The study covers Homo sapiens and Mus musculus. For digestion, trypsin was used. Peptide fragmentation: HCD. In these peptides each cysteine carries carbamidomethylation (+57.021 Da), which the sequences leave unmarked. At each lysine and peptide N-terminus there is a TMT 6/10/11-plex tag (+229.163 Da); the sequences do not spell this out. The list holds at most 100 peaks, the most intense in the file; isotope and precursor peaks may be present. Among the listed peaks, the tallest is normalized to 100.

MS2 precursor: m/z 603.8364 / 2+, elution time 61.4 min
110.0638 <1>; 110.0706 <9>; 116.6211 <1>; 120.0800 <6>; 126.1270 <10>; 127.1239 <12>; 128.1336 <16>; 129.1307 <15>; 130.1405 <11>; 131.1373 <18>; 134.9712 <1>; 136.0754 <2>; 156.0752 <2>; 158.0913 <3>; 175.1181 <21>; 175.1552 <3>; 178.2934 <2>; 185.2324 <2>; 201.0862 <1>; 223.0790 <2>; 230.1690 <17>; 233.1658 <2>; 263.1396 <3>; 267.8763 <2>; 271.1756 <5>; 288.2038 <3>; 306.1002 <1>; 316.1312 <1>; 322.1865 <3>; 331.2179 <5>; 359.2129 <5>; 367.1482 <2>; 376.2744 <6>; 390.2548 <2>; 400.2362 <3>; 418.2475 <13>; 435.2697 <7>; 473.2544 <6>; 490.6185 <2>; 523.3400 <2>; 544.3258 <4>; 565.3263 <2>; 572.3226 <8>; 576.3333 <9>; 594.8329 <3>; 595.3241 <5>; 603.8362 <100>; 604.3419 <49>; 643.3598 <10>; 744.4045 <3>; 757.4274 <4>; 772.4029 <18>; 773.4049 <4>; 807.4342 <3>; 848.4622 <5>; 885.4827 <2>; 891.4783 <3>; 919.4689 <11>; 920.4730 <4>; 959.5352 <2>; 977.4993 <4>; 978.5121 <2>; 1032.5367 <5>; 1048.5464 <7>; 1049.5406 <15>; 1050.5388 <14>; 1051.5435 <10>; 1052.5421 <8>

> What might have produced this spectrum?
1) ENVAEFLR	0.99

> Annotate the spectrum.
imm(F) 120.0800; reporter ion 126.1270; reporter ion 127.1239; reporter ion 128.1336; reporter ion 129.1307; reporter ion 130.1405; reporter ion 131.1373; y1-NH3 158.0913; y1 175.1181; int AE 201.0862; cleaved tag 230.1690; y2-NH3 271.1756; y2 288.2038; a1 331.2179; b1 359.2129; y3-NH3 418.2475; y3 435.2697; b2 473.2544; a3 544.3258; b3 572.3226; p-H2O^2+ 594.8329; p-NH3^2+ 595.3241; p^2+ 603.8362; p^2+ 13C 604.3419; b4 643.3598; a5 744.4045; b5 772.4029; b5 13C 773.4049; y7 848.4622; a6 891.4783; b6 919.4689; b6 13C 920.4730

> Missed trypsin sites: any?
Zero.